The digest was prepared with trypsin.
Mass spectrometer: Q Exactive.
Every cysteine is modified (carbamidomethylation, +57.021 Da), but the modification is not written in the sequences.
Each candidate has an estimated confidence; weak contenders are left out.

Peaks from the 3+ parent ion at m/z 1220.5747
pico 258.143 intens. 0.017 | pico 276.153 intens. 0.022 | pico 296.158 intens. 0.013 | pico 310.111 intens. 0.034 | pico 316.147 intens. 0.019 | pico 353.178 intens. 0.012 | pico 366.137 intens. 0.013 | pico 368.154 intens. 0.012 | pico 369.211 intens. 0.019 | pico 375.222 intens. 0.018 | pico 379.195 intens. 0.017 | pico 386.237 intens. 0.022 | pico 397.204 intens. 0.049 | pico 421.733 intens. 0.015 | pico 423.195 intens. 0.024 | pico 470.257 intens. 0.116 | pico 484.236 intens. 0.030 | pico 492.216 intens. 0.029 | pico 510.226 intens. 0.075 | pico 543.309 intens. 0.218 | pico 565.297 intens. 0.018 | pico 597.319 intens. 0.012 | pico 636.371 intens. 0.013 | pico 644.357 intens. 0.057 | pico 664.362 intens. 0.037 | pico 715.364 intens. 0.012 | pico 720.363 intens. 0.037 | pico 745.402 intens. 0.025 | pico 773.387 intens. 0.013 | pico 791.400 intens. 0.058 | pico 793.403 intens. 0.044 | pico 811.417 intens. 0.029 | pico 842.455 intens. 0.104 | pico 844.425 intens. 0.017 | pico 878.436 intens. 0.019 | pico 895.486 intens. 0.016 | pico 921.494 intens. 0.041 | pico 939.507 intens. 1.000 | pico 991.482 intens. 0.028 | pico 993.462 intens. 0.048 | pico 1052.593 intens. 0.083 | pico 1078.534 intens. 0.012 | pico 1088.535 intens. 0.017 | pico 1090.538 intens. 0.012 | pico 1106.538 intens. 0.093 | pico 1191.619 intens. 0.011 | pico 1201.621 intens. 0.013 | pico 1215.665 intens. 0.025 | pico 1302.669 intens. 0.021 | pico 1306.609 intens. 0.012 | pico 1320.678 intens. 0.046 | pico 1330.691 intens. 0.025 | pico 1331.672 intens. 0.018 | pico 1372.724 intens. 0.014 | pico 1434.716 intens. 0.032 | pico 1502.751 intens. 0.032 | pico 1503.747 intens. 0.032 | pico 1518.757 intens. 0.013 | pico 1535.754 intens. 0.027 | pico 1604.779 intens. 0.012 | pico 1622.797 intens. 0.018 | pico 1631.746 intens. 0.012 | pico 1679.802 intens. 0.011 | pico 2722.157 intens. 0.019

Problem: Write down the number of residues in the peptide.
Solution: The peptide is 35 residues long.

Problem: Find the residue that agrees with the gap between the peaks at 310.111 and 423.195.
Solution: The step is 113.084; leucine or isoleucine (L/I) has residue mass 113.084 and matches it.

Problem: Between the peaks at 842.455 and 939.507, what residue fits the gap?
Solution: Observed 97.052, residue mass 97.053, matched to proline (P).

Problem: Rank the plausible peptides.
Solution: GHDLSPLASDILTNTSGSM[Oxidation]DEGDDYLPPTTPAVEK (99%)

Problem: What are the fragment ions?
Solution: 276.153 -> y_2 +EK, 375.222 -> y_3 +V, 543.309 -> y_5 +PA, 644.357 -> y_6 +T, 745.402 -> y_7 +T, 842.455 -> y_8 +P, 421.733 -> y_8 2+, 939.507 -> y_9 +P, 470.257 -> y_9 2+, 1052.593 -> y_10 +L, 1215.665 -> y_11 +Y, 1330.691 -> y_12 +D, 1502.751 -> y_14 +GD, 1631.746 -> y_15 +E, 310.111 -> b_3 +GHD, 423.195 -> b_4 +L, 510.226 -> b_5 +S, 720.363 -> b_7 +PL, 791.400 -> b_8 +A, 878.436 -> b_9 +S, 993.462 -> b_10 +D, 1106.538 -> b_11 +I, 1320.678 -> b_13 +LT, 1434.716 -> b_14 +N, 1535.754 -> b_15 +T, 1622.797 -> b_16 +S, 1679.802 -> b_17 +G, 258.143 -> y_2-H2O, 921.494 -> y_9-H2O, 492.216 -> b_5-H2O, 773.387 -> b_8-H2O, 1088.535 -> b_11-H2O, 1201.621 -> b_12-H2O, 1302.669 -> b_13-H2O, 1518.757 -> b_15-NH3, 1604.779 -> b_16-H2O, 296.158 -> internal PPT, 316.147 -> internal DLS, 369.211 -> internal SPLA, 397.204 -> internal PPTT, 484.236 -> internal PLASD, 565.297 -> internal PPTTPA, 597.319 -> internal PLASDI, 1503.747 -> y_14 iso1